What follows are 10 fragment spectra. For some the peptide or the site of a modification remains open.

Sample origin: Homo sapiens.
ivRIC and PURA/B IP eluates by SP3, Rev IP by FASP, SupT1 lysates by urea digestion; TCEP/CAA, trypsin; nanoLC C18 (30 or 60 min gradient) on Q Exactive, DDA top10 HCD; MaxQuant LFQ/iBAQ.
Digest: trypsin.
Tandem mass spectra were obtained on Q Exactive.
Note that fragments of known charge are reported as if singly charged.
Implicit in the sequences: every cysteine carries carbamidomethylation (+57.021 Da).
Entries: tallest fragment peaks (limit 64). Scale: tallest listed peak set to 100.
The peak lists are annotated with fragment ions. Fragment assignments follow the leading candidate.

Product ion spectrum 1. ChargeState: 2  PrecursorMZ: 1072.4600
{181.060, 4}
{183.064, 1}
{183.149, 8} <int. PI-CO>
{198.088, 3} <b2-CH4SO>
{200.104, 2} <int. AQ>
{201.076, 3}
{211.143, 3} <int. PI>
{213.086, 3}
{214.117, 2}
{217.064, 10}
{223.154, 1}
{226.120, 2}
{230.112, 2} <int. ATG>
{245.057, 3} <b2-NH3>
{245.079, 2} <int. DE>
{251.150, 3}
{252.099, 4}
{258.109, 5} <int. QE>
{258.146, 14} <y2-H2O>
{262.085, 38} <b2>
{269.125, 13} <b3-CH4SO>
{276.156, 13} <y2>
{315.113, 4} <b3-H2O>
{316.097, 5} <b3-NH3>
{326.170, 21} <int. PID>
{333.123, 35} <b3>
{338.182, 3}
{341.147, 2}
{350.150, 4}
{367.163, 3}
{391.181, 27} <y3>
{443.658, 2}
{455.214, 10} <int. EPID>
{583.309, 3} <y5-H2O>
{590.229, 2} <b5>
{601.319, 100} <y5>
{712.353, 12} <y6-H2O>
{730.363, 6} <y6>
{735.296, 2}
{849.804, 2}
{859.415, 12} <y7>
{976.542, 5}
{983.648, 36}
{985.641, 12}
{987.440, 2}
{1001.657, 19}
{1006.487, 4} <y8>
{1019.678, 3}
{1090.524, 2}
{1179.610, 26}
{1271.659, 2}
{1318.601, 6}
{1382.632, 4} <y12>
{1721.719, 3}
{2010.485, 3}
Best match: M(ox)NAQETATGM(ox)AFEEPIDEK
Match probability: 0.99
Formula: C88H138N22O36S2
Theoretical neutral mass: 2142.9086 Da
Precursor error: -1.4 ppm
Taxon: Homo sapiens
Stretches of unproven order: M1-N2, Q4-E5, T6-A7, T8-A11, P15-I16, E18-K19

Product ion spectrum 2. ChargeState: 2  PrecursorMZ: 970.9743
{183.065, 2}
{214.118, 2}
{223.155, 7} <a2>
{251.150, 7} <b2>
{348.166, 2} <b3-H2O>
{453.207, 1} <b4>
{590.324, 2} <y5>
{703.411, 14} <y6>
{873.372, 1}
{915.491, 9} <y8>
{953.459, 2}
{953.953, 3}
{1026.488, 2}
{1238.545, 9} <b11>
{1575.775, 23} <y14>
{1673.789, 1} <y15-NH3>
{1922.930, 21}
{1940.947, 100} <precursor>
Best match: HLDSSSNERPDISSIQR
Match probability: 0.90
Formula: C78H129N27O31
Theoretical neutral mass: 1939.9348 Da
Precursor error: -0.4 ppm
Taxon: Homo sapiens
Stretches of unproven order: H1-L2, S5-R9, P10-D11, S13-R17

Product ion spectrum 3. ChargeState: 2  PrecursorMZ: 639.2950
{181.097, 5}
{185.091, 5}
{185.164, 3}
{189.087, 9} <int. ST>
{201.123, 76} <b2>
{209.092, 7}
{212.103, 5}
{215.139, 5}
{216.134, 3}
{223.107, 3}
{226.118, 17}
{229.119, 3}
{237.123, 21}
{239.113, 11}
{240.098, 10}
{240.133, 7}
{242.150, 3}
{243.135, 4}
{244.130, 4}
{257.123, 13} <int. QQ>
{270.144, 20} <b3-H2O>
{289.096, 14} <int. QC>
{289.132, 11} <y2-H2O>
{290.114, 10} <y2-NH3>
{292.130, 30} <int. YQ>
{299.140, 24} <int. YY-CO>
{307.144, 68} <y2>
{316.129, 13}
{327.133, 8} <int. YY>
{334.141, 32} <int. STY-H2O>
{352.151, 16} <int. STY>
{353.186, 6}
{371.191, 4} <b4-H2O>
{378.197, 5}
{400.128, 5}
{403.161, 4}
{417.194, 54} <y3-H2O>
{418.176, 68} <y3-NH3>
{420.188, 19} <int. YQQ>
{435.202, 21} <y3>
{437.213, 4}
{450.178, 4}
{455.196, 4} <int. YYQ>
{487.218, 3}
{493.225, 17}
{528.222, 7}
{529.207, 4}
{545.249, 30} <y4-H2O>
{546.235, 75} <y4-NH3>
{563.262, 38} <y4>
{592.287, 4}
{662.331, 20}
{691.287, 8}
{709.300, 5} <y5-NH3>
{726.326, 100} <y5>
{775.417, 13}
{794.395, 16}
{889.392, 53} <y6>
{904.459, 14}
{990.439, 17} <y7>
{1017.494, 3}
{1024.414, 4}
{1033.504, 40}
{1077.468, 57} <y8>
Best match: SLSTYYQQCK
Match probability: 0.99
Formula: C55H84N14O19S
Theoretical neutral mass: 1276.5758 Da
Precursor error: -0.3 ppm
Taxon: Homo sapiens
Stretches of unproven order: S1-L2, C9-K10

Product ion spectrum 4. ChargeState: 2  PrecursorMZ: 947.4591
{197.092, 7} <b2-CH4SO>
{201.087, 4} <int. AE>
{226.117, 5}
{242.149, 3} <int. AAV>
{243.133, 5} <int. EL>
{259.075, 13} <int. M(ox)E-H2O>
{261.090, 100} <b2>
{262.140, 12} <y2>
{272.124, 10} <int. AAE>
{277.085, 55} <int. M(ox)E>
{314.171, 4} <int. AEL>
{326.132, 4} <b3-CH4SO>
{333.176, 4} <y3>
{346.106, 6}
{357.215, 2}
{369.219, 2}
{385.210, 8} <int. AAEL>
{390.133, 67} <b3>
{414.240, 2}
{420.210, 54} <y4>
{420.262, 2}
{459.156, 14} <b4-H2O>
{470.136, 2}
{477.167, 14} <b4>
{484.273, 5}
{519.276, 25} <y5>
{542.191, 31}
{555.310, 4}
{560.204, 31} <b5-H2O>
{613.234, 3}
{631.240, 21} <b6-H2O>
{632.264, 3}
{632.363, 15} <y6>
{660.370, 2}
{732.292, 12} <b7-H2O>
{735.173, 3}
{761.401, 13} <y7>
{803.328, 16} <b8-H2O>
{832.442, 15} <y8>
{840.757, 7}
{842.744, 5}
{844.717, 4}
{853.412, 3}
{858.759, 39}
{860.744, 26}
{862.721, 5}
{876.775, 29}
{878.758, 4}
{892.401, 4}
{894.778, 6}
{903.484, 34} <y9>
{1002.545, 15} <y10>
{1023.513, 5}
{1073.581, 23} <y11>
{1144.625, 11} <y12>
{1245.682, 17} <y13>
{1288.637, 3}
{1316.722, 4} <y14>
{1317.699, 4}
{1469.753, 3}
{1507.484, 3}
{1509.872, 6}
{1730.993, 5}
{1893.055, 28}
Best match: (ac)-AM(ox)ESTATAAVAAELVSADK
Match probability: 0.99
Formula: C78H132N20O32S
Theoretical neutral mass: 1892.9037 Da
Precursor error: -0.0 ppm
Taxon: Homo sapiens
Stretches of unproven order: A1-M2, D18-K19

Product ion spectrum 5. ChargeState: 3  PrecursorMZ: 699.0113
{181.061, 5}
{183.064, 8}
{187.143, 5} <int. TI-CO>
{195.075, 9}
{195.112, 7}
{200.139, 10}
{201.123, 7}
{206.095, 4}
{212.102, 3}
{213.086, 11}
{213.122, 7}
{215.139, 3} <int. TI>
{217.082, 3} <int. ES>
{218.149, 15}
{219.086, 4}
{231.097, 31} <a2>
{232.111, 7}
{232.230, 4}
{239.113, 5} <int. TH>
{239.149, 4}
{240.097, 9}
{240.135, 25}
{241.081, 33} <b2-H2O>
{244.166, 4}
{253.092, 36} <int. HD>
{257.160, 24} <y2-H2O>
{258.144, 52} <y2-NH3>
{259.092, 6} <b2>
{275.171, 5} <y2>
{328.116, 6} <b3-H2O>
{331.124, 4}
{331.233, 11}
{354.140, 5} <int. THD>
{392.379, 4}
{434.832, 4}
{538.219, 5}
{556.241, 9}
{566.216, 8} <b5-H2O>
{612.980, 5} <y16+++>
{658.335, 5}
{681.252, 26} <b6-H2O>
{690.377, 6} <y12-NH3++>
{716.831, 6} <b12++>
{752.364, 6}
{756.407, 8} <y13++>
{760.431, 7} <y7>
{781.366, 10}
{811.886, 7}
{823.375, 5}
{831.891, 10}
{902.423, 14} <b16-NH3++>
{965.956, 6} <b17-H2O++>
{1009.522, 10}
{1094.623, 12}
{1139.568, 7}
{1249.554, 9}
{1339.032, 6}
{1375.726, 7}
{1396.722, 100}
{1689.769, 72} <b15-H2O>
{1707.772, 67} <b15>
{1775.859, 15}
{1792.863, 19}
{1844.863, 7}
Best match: EESTHDHTIERPAFGIQK
Match probability: 0.90
Formula: C90H139N27O31
Theoretical neutral mass: 2094.0130 Da
Precursor error: -0.5 ppm
Taxon: Homo sapiens
Stretches of unproven order: S3-H5, D6-R11, A13-G15, Q17-K18

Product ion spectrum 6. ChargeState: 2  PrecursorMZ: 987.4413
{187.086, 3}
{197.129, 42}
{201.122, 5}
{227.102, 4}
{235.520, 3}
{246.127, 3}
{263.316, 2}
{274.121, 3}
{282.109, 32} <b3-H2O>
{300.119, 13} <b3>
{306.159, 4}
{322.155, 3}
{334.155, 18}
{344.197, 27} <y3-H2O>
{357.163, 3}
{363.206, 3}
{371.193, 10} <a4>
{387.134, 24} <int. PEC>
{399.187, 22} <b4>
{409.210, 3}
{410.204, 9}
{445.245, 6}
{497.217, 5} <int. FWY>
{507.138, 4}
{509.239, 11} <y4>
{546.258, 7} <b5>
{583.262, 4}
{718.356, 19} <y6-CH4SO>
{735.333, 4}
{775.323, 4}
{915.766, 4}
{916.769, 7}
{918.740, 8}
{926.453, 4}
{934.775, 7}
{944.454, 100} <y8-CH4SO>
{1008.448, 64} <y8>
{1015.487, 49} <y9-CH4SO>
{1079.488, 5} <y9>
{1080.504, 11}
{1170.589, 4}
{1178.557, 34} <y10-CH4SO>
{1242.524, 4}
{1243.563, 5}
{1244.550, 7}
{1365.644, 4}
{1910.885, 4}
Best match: DSPVFWYAPECLM(ox)QSK
Match probability: 0.90
Formula: C89H128N20O27S2
Theoretical neutral mass: 1972.8699 Da
Precursor error: -0.9 ppm
Taxon: Homo sapiens
Stretches of unproven order: D1-P3, W6-Y7, P9-L12, M13-K16

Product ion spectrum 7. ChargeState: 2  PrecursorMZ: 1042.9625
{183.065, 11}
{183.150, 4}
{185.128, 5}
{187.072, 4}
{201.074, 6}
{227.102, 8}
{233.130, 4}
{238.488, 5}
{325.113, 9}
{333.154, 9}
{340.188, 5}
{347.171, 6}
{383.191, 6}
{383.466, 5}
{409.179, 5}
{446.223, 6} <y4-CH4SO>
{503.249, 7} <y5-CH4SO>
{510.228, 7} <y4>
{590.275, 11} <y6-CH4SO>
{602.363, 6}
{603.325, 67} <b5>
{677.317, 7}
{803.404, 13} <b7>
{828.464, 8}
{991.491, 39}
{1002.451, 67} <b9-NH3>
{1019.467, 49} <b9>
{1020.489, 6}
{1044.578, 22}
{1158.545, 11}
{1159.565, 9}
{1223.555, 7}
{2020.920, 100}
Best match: RIAFDAESEPNNSSGSM(ox)EK
Match probability: 0.60
Not ruled out: anything else, probability 0.40

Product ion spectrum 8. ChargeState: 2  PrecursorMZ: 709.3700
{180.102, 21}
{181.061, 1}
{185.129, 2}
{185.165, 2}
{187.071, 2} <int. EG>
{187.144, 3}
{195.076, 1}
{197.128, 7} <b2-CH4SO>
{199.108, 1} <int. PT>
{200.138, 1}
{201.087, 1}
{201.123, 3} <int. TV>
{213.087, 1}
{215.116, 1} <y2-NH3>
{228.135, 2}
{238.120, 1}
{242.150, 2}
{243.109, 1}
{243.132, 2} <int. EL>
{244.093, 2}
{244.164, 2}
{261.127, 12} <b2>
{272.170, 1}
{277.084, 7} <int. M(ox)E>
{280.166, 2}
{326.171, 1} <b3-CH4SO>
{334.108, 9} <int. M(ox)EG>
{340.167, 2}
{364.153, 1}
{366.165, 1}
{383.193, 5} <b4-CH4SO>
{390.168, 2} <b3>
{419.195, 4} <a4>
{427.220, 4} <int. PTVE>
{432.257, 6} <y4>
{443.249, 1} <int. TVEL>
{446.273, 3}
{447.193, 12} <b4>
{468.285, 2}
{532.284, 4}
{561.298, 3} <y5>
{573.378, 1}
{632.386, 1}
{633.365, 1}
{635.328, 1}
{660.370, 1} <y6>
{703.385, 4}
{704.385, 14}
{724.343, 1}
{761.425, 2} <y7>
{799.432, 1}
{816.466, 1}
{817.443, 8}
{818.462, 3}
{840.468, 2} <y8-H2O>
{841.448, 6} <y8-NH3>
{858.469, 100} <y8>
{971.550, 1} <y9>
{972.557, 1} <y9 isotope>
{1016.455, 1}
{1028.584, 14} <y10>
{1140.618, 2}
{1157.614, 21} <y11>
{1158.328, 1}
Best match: IM(ox)EGIPTVELSGR
Match probability: 0.99
Formula: C60H104N16O21S
Theoretical neutral mass: 1416.7283 Da
Precursor error: -2.0 ppm
Taxon: Homo sapiens
Stretches of unproven order: I1-M2, L10-R13

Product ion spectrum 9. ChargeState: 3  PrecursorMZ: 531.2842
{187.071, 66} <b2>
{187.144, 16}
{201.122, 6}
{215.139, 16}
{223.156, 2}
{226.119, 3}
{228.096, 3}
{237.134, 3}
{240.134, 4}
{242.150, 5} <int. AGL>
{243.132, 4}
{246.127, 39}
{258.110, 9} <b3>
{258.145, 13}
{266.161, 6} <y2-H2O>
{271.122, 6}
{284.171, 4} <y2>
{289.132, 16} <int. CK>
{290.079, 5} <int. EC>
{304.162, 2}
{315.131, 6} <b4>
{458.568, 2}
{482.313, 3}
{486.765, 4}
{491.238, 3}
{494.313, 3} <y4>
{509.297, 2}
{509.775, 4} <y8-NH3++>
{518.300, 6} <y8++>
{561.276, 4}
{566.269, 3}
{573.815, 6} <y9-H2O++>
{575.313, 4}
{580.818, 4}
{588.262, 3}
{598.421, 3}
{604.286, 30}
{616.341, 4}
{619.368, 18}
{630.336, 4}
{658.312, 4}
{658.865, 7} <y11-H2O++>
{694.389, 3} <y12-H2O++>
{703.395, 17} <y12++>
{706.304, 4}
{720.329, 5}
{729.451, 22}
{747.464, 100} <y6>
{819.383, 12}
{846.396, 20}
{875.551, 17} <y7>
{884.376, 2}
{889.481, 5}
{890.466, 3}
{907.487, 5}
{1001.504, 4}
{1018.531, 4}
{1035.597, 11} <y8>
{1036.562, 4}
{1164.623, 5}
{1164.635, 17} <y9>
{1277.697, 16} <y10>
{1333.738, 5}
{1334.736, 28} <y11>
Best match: DAAGLECKPRPLHK
Match probability: 0.99
Formula: C68H114N22O20S
Theoretical neutral mass: 1590.8300 Da
Precursor error: +0.5 ppm
Taxon: Homo sapiens
Stretches of unproven order: D1-A2, P9-R10, P11-L12, H13-K14

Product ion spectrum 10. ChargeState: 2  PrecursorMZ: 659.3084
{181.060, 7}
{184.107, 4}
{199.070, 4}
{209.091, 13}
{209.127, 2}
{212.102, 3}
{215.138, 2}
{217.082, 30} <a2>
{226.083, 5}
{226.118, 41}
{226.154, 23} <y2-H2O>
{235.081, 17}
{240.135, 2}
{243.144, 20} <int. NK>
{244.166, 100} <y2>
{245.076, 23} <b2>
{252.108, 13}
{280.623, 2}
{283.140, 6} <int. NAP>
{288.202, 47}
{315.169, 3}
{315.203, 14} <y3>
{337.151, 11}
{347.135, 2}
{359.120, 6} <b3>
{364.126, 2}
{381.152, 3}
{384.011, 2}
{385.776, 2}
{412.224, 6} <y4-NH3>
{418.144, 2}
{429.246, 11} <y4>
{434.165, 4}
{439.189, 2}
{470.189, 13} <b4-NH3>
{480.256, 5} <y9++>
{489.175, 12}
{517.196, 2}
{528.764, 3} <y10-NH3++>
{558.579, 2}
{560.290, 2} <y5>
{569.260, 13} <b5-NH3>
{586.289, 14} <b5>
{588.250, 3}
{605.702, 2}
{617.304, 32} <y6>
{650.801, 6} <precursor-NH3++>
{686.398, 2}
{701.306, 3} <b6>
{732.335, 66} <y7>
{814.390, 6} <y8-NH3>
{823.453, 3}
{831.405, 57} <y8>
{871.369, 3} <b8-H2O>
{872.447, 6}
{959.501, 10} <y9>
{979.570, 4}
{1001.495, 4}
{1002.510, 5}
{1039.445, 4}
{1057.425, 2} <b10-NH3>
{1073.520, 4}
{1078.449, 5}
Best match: DENKVDGMNAPK
Match probability: 0.99
Formula: C53H88N16O21S
Theoretical neutral mass: 1316.6031 Da
Precursor error: -0.6 ppm
Taxon: Homo sapiens
Stretches of unproven order: D1-E2, P11-K12